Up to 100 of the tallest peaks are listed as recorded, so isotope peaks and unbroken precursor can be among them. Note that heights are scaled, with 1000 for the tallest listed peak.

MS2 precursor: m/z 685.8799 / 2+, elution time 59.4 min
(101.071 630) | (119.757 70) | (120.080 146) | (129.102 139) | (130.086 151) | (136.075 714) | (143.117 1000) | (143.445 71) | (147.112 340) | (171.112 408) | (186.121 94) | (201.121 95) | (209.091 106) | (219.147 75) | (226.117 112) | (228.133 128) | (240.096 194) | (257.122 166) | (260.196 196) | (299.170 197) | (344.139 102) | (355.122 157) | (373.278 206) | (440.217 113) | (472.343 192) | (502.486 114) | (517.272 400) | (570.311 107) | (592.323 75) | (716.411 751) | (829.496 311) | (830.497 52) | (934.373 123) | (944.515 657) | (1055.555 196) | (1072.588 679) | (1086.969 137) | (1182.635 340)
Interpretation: AVQQDIEDVIIK
Assignment confidence: almost certain, 99%
Runners-up: none
PTMs: none | Elemental formula: C60H103N15O21 | Theoretical neutral mass: 1369.7453 Da | Precursor mass error: -0.0 ppm | Matched intensity: 70% | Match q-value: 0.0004
Peak labels:
101.071 → Imm-Q
129.102 → y1-H2O
130.086 → y1-NH3
143.117 → a2
147.112 → y1
171.112 → b2
228.133 → internal VQ
257.122 → internal QQ
260.196 → y2
299.170 → b3
373.278 → y3
472.343 → y4
592.323 → y10-NH3^2+
716.411 → y6
829.496 → y7
830.497 → y7 iso1
944.515 → y8
1055.555 → y9-NH3
1072.588 → y9
1182.635 → y10-H2O

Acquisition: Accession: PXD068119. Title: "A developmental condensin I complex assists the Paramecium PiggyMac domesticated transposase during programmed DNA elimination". Sample species: Paramecium tetraurelia. Digestion: trypsin. Instrument | timsTOF Pro 2.